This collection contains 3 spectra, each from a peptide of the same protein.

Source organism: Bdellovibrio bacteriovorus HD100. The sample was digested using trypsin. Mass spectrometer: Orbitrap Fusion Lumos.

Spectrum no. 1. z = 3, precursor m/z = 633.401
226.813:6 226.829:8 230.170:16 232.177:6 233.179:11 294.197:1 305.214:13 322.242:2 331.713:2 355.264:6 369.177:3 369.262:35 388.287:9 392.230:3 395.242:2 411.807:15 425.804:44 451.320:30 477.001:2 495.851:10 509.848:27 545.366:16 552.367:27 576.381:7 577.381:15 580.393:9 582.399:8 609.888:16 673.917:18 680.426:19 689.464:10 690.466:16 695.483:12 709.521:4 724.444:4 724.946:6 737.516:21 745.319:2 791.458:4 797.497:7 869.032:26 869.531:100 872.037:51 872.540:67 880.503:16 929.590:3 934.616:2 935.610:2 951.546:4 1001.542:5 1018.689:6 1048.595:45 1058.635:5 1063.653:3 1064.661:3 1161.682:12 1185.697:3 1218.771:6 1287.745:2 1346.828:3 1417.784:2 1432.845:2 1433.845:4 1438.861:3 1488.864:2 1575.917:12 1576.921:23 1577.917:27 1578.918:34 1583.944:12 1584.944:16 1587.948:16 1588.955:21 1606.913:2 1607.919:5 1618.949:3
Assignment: [TMTpro]-K[TMTpro]LPAAEQTK[TMTpro], almost certain
Peak annotations: 305.214 cleaved tag | 331.713 y3-18(2+) | 369.177 internal PAAE | 369.262 b1(2+) | 425.804 b2(2+) | 451.320 y1 | 509.848 b4(2+) | 545.366 b5(2+) | 552.367 y2 | 609.888 b6(2+) | 673.917 b7(2+) | 680.426 y3 | 709.521 a1 | 724.444 b8(2+) | 724.946 b8(2+) M+1 | 737.516 b1 | 791.458 y4-18 | 880.503 y5 | 951.546 y6 | 1018.689 b4 | 1048.595 y7 | 1161.682 y8 | 1218.771 b6 | 1346.828 b7

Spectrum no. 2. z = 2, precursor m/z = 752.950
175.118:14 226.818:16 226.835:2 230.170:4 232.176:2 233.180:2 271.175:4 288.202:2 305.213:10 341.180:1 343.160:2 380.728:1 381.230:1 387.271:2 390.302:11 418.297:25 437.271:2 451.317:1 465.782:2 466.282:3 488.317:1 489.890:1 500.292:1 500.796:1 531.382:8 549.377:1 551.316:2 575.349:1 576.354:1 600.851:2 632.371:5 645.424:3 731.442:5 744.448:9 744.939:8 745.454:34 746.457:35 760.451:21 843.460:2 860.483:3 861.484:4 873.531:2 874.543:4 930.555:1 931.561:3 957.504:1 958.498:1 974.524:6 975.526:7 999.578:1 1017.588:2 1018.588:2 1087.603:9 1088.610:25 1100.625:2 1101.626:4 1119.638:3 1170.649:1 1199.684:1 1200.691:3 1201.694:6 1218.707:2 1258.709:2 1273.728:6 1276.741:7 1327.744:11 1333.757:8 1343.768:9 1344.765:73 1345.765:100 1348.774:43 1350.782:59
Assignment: [TMTpro]-IINDLGSTVLR, highly likely
Peak annotations: 175.118 y1 | 271.175 y2-17 | 288.202 y2 | 305.213 cleaved tag | 343.160 internal IND | 387.271 y3 | 390.302 a1 | 418.297 b1 | 488.317 y4 | 531.382 b2 | 575.349 y5 | 632.371 y6 | 645.424 b3 | 745.454 y7 | 760.451 b4 | 843.460 y8-17 | 860.483 y8 | 873.531 b5 | 930.555 b6 | 957.504 y9-17 | 974.524 y9 | 975.526 y9 M+1 | 999.578 b7-18 | 1017.588 b7 | 1018.588 b7 M+1 | 1087.603 y10 | 1100.625 b8-18 | 1199.684 b9-18

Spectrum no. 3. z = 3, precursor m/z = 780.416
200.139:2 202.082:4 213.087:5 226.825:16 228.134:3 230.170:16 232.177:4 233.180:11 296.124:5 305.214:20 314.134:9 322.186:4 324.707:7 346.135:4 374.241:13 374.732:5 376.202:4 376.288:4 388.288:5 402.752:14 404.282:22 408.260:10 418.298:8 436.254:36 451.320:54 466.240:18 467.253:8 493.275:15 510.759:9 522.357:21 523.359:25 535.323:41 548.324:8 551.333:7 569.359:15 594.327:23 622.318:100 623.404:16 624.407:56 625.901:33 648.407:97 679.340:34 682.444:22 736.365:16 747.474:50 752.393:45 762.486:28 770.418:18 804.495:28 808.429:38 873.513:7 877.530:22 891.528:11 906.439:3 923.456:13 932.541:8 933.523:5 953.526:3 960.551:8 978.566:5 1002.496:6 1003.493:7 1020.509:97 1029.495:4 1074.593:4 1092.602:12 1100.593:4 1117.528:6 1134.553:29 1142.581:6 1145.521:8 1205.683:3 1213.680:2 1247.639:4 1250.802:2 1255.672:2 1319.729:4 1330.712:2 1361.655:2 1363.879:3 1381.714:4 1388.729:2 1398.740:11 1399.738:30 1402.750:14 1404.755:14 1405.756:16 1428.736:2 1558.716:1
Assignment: [TMTpro]-VMLVGSSNLNPDTLQGSFR, almost certain
Peak annotations: 296.124 internal PDT-18 | 305.214 cleaved tag | 314.134 internal PDT | 322.186 y2 | 346.135 internal GSSN | 376.288 a1 | 404.282 b1 | 466.240 y4 | 510.759 y9(2+) | 535.323 b2 | 648.407 b3 | 747.474 b4 | 804.495 b5 | 808.429 y7 | 873.513 b6-18 | 891.528 b6 | 923.456 y8 | 960.551 b7-18 | 978.566 b7 | 1002.496 y9-18 | 1003.493 y9-18 M+1 | 1020.509 y9 | 1074.593 b8-18 | 1092.602 b8 | 1117.528 y10-17 | 1134.553 y10 | 1205.683 b9 | 1247.639 y11 | 1319.729 b10

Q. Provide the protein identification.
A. PLD phosphodiesterase domain-containing protein (Bd3603, Q6MHE6).

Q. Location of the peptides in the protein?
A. KLPAAEQTK (61-69), VMLVGSSNLNPDTLQGSFR (594-612), IINDLGSTVLR (666-676).

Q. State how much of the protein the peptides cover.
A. 39 out of 684 residues (6%).